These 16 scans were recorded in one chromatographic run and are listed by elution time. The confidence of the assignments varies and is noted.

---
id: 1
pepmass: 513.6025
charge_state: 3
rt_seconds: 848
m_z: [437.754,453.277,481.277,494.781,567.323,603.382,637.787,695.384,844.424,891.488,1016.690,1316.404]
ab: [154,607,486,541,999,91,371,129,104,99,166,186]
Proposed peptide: GRRT(+79.97)PPVQPPPTR
Confidence: high
Monoisotopic mass: 1537.7879 Da
Matched intensity: 49%
Bond coverage: 3 of 12
Order not fixed by the main ion series: G1-T4, P5-V7, P9-R13
Annotation: 567.323 y5; 695.384 y6; 494.781 y9++; 844.424 b7; 437.754 b8-H3PO4++

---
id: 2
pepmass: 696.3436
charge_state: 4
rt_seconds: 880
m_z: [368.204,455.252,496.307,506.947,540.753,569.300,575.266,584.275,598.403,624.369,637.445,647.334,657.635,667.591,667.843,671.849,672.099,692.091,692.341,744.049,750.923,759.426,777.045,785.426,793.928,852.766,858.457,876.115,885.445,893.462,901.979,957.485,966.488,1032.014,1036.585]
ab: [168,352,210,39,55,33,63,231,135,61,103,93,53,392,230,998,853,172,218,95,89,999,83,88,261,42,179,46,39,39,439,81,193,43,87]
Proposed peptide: RPNKQEESES(+79.97)PVERPLKENPPNK
Confidence: high
Monoisotopic mass: 2781.3447 Da
Matched intensity: 72%
Bond coverage: 6 of 22
Order not fixed by the main ion series: R1-N3, E6-S10, P11-R14, P15-E18, N19-K23
Annotation: 569.300 y5; 1036.585 y9; 759.426 y13++; 368.204 b3; 496.307 b4; 624.369 b5; 750.923 y13-NH3++; 793.928 y14-H3PO4++; 858.457 y15-H3PO4++; 901.979 y16-H3PO4++; 966.488 y17-H3PO4++; 540.753 b9-H2O++; 584.275 b10-H3PO4++; 671.849 prec-H3PO4++++; 692.091 prec-NH3++++; 672.099 prec-H3PO4++++ isotope; 692.341 prec-NH3++++ isotope

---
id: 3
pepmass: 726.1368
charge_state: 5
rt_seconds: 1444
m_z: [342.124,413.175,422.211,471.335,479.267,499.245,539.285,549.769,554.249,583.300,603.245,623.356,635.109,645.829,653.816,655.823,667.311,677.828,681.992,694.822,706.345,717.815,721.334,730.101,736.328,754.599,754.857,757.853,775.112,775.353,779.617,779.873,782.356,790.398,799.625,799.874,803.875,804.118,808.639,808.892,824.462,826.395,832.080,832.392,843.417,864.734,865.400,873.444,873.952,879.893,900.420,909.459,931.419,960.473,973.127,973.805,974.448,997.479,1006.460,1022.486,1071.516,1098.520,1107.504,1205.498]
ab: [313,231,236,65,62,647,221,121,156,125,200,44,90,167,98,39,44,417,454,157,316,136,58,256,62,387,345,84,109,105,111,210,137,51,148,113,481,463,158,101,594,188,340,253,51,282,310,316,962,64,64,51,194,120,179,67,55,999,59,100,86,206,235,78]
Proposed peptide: IWDPT(+79.97)PSHTPAGAATPGRGDTPGHATPGHGGATSSAR
Confidence: very low
Alternatives: IWDPTPSHT(+79.97)PAGAATPGRGDTPGHATPGHGGATSSAR - very low; IWDPTPS(+79.97)HTPAGAATPGRGDTPGHATPGHGGATSSAR - very low; IWDPTPSHTPAGAAT(+79.97)PGRGDTPGHATPGHGGATSSAR - very low
Too few site-determining ions to place the modification firmly.
Annotation, taking the likeliest candidate: 706.345 y8; 843.417 y9; 422.211 y9++; 900.420 y10; 997.479 y11; 499.245 y11++; 1098.520 y12; 549.769 y12++; 653.816 y14++; 1022.486 y22++; 681.992 y22+++; 974.448 b29+++; 826.395 y9-NH3

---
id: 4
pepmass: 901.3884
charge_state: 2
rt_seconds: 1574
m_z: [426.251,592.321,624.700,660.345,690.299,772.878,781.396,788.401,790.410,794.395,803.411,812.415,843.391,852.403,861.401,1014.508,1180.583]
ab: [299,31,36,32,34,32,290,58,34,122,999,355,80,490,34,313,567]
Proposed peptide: RT(+79.97)SVPS(+79.97)PEQPQPYR
Confidence: low
Alternatives: RTS(+79.97)VPS(+79.97)PEQPQPYR - low
Too few site-determining ions to place the modification firmly.
Annotation, taking the likeliest candidate: 660.345 y5; 788.401 y6; 1014.508 y8; 1180.583 y10-H3PO4; 426.251 b4-H3PO4; 690.299 b6-H3PO4; 852.403 prec-H3PO4++

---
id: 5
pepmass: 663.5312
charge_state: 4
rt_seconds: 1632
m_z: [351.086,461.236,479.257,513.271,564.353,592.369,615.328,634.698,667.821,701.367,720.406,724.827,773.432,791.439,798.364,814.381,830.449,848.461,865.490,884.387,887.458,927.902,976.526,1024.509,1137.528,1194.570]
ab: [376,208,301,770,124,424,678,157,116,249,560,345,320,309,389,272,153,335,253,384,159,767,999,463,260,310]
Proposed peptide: ATS(+79.97)PSSSVSGDFDDGHHSVSTPGPSR
Confidence: low
Alternatives: ATSPS(+79.97)SSVSGDFDDGHHSVSTPGPSR - very low; ATSPSS(+79.97)SVSGDFDDGHHSVSTPGPSR - very low; AT(+79.97)SPSSSVSGDFDDGHHSVSTPGPSR - very low
Too few site-determining ions to place the modification firmly.
Annotation, taking the likeliest candidate: 513.271 y5; 701.367 y7; 887.458 y9; 1024.509 y10; 724.827 y14++; 798.364 y15++; 884.387 y17++; 927.902 y18++

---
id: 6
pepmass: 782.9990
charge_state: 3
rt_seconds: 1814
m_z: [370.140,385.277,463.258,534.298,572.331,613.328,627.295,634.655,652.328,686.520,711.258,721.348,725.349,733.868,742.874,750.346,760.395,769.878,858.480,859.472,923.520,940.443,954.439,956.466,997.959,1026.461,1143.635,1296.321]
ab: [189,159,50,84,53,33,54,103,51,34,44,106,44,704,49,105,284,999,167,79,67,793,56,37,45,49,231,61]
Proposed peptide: S(+79.97)QGDPEDPHDEHYLLATQSK
Confidence: high
Monoisotopic mass: 2345.9801 Da
Matched intensity: 54%
Bond coverage: 8 of 19
Order not fixed by the main ion series: S1-Q2, P5-D7, H9-H12, Y13-L15, T17-K20
Annotation: 463.258 y4; 534.298 y5; 923.520 y8; 721.348 y12++; 769.878 y13++; 940.443 y16++; 997.959 y17++; 1026.461 y18++; 370.140 b4-H3PO4; 711.258 b7-H3PO4; 750.346 prec-H3PO4+++

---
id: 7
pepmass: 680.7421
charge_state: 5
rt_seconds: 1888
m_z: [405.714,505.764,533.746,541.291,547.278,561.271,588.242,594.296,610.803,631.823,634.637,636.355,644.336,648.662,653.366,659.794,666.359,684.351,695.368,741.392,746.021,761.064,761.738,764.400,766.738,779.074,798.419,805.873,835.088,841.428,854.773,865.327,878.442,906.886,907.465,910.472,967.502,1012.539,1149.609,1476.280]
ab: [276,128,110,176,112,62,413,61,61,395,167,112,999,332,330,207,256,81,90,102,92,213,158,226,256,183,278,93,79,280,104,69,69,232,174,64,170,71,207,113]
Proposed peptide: QGRPTLQEGPGLQQKPRPEAEPPS(+79.97)PPSGDLR
Confidence: high
Monoisotopic mass: 3398.6732 Da
Matched intensity: 40%
Bond coverage: 7 of 30
Order not fixed by the main ion series: Q1-L6, Q7-E8, P10-E21, P22-S24, S27-R31
Annotation: 547.278 y5; 644.336 y6; 741.392 y7; 653.366 b6; 910.472 b8; 967.502 b9; 1149.609 b21++; 766.738 b21+++; 405.714 y8-H3PO4++; 907.465 y9-H3PO4; 636.355 b6-NH3; 764.400 b7-NH3

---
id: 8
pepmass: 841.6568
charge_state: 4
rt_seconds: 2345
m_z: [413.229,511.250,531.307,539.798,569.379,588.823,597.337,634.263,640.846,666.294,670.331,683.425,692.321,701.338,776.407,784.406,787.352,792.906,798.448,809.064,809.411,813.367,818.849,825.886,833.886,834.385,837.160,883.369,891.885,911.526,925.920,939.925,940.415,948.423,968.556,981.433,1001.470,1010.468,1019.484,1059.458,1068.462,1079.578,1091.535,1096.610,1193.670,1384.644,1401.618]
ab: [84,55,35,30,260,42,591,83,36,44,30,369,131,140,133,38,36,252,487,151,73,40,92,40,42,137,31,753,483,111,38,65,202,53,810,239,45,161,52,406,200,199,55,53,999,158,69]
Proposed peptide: QRQPPGTQQSHSS(+79.97)PGEITSSPQGLDNPALLR
Confidence: low
Alternatives: QRQPPGTQQSHS(+79.97)SPGEITSSPQGLDNPALLR - very low; QRQPPGTQQS(+79.97)HSSPGEITSSPQGLDNPALLR - very low; QRQPPGT(+79.97)QQSHSSPGEITSSPQGLDNPALLR - very low
Too few site-determining ions to place the modification firmly.
Annotation, taking the likeliest candidate: 569.379 y5; 683.425 y6; 798.448 y7; 911.526 y8; 968.556 y9; 1096.610 y10; 1193.670 y11; 597.337 y11++; 640.846 y12++; 413.229 b3; 891.885 b16++; 948.423 b17++; 666.294 b18+++; 1079.578 y10-NH3; 539.798 y10-H2O++; 588.823 y11-NH3++; 1091.535 b10-NH3; 701.338 b13-H3PO4++; 818.849 b15-NH3++; 883.369 b16-NH3++; 939.925 b17-NH3++; 837.160 prec-H2O++++; 511.250 internal PQGLD

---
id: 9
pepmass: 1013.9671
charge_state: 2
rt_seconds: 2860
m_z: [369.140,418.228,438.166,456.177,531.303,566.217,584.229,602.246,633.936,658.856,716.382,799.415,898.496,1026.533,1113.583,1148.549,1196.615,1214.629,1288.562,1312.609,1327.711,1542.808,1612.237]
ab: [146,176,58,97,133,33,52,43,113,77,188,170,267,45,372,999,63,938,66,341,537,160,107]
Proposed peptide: EEQSQITSQVT(+79.97)GQIGWR
Confidence: very high
Monoisotopic mass: 2025.9157 Da
Matched intensity: 67%
Bond coverage: 4 of 16
Order not fixed by the main ion series: E1-Q5, T7-T11, G12-Q13, I14-R17
Annotation: 531.303 y4; 716.382 y6; 1312.609 y11; 602.246 b5; 799.415 y7-H3PO4; 898.496 y8-H3PO4; 1026.533 y9-H3PO4; 1113.583 y10-H3PO4; 1214.629 y11-H3PO4; 1327.711 y12-H3PO4; 1542.808 y14-H3PO4; 369.140 b3-H2O; 456.177 b4-H2O; 584.229 b5-H2O

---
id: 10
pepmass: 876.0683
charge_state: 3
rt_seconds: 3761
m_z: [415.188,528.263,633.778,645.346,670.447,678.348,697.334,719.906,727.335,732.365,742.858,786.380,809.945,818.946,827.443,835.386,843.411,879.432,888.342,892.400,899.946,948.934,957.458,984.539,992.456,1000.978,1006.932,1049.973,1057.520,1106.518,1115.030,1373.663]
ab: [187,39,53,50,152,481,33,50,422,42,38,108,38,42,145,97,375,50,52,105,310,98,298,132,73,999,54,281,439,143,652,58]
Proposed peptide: DALDLSDINSEPPRGS(+79.97)FPSFEPR
Confidence: high
Monoisotopic mass: 2625.1748 Da
Matched intensity: 85%
Bond coverage: 8 of 22
Order not fixed by the main ion series: D1-D4, S6-D7, S10-E11, P12-S16, P18-R23
Annotation: 732.365 y6; 879.432 y7; 727.335 y12++; 835.386 y14++; 892.400 y15++; 948.934 y16++; 1049.973 y18++; 1106.518 y19++; 415.188 b4; 528.263 b5; 843.411 b8; 957.458 b9; 678.348 y12-H3PO4++; 742.858 y13-H3PO4++; 786.380 y14-H3PO4++; 899.946 y16-H3PO4++; 1000.978 y18-H3PO4++; 1057.520 y19-H3PO4++; 1115.030 y20-H3PO4++

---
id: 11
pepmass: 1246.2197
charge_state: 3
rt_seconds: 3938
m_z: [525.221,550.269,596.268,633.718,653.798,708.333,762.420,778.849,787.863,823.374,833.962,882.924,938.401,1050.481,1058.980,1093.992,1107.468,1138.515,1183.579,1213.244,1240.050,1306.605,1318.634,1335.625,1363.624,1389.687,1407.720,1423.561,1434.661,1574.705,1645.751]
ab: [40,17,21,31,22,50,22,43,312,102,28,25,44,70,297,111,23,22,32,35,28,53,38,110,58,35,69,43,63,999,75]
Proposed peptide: M(+15.99)LLQSSEGRC(+57.02)VYIT(+79.97)PMEALAEQVYMDWYEK
Confidence: very low
Alternatives: MLLQSS(+79.97)EGRC(+57.02)VYITPM(+15.99)EALAEQVYMDWYEK - very low; M(+15.99)LLQS(+79.97)SEGRC(+57.02)VYITPMEALAEQVYMDWYEK - very low; M(+15.99)LLQSS(+79.97)EGRC(+57.02)VYITPMEALAEQVYMDWYEK - very low
Too few site-determining ions to place the modification firmly.
Annotation, taking the likeliest candidate: 1574.705 y12; 787.863 y12++; 1645.751 y13; 823.374 y13++; 1138.515 b19++; 778.849 y12-H2O++

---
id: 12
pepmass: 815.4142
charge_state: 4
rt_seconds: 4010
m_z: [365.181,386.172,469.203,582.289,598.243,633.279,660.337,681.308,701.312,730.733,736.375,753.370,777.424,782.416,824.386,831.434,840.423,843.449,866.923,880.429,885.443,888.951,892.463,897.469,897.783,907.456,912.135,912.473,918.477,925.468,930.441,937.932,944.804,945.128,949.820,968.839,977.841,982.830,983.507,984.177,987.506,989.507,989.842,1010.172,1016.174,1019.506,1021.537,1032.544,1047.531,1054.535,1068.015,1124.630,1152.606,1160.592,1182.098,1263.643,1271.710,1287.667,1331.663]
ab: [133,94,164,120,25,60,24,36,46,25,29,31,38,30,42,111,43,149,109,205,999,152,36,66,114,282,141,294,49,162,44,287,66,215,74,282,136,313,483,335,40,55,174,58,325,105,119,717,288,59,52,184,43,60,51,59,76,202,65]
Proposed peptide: VLTLSERPLDFLDLERPPTT(+79.97)PQNEEIR
Confidence: moderate
Alternatives: VLTLSERPLDFLDLERPPT(+79.97)TPQNEEIR - very low
Too few site-determining ions to place the modification firmly.
Annotation, taking the likeliest candidate: 660.337 y5; 885.443 y7; 681.308 y11++; 880.429 y14++; 937.932 y15++; 1068.015 y17++; 944.804 y23+++; 1016.174 y25+++; 1124.630 b10; 1271.710 b11; 1263.643 y11-H3PO4; 831.434 y14-H3PO4++; 888.951 y15-H3PO4++

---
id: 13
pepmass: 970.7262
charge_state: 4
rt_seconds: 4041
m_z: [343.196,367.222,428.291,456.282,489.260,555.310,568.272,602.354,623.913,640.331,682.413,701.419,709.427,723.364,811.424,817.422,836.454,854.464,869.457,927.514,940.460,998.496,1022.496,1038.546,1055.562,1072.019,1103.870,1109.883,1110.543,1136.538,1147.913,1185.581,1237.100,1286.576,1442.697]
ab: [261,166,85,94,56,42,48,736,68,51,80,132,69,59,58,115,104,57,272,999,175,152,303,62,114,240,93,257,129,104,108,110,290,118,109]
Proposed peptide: ASAILPGVLGSETLSNEVFQES(+79.97)EEEKQPEVPSSLAK
Confidence: high
Monoisotopic mass: 3878.8714 Da
Matched intensity: 58%
Bond coverage: 7 of 35
Order not fixed by the main ion series: A1-I4, P6-V8, L9-K26, P28-E29, P31-K36
Annotation: 602.354 y6; 701.419 y7; 927.514 y9; 1055.562 y10; 343.196 b4; 456.282 b5; 709.427 b8; 1038.546 y10-NH3; 1022.496 y18-H3PO4++; 1072.019 y19-H3PO4++; 1136.538 y20-H3PO4++; 1237.100 y22-H3PO4++

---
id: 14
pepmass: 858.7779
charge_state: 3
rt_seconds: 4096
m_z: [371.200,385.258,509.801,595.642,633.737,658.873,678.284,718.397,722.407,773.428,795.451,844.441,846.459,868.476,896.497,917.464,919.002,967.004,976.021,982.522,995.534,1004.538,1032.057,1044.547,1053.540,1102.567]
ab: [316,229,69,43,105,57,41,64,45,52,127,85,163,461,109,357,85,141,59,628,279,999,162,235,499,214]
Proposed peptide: LAWVGDVFTATPAEPRPLTS(+79.97)PLR
Confidence: low
Alternatives: LAWVGDVFTAT(+79.97)PAEPRPLTSPLR - very low; LAWVGDVFTATPAEPRPLT(+79.97)SPLR - very low
Too few site-determining ions to place the modification firmly.
Annotation, taking the likeliest candidate: 385.258 y3; 917.464 y16++; 967.004 y17++; 1102.567 y20++; 371.200 b3; 509.801 y9-H3PO4++; 868.476 y16-H3PO4++

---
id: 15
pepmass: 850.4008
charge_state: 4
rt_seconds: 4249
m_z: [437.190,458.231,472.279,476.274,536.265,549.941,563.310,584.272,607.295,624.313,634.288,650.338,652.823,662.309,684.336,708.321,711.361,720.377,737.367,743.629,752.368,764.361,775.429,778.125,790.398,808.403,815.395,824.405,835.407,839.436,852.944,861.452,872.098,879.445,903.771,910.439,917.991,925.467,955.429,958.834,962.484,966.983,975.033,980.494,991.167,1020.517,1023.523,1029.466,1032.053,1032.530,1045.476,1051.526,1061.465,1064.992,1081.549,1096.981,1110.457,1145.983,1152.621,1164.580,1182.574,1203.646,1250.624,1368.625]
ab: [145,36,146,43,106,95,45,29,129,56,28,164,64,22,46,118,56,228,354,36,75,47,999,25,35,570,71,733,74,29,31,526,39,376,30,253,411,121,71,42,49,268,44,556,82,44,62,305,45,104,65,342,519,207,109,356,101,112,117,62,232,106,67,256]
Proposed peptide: SSSS(+79.97)PELQTLQDILGDPGDKADVGRLS(+79.97)PEVK
Confidence: low
Alternatives: S(+79.97)SSSPELQTLQDILGDPGDKADVGRLS(+79.97)PEVK - very low; SS(+79.97)SSPELQTLQDILGDPGDKADVGRLS(+79.97)PEVK - very low; SSS(+79.97)SPELQTLQDILGDPGDKADVGRLS(+79.97)PEVK - very low
Too few site-determining ions to place the modification firmly.
Annotation, taking the likeliest candidate: 472.279 y4; 752.368 y6; 1250.624 y11; 824.405 y15++; 549.941 y15+++; 910.439 y17++; 607.295 y17+++; 966.983 y18++; 1023.523 y19++; 775.429 y15-H3PO4++; 861.452 y17-H3PO4++; 917.991 y18-H3PO4++; 1032.053 y20-H3PO4++; 437.190 internal RLS(+79.97); 584.272 internal PGDKAD

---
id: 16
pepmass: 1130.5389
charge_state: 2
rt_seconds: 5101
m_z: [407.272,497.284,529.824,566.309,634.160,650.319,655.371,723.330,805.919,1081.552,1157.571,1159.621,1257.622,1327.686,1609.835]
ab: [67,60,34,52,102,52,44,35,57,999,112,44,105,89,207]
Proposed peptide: (+42.01)-AEQLS(+79.97)PGKAVDQVC(+57.02)TFLFK
Confidence: high
Monoisotopic mass: 2259.0647 Da
Matched intensity: 78%
Bond coverage: 6 of 18
Order not fixed by the main ion series: A1-S5, P6-K8, A9-V10, D11-V13, T15-F16, L17-K19
Annotation: 407.272 y3; 655.371 y5; 1157.571 y9; 1327.686 y11; 1609.835 y14; 723.330 b13++; 650.319 b6-H3PO4; 1081.552 prec-H3PO4++

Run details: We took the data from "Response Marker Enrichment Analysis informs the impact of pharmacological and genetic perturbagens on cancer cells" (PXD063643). Species sampled: Homo sapiens. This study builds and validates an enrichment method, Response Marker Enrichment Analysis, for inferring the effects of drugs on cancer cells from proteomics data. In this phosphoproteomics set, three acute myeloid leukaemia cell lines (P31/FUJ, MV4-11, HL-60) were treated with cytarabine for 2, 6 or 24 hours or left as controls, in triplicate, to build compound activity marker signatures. Recorded for this sample: strain: HL-60; material: acute myeloid leukaemia cell line cells; health: acute myeloid leukaemia; treatment: cytarabine; dose: 2 µM; time: 2 h; extract: phosphopeptide enrichment (TiO2). Cleaved with trypsin. The instrument was Q Exactive.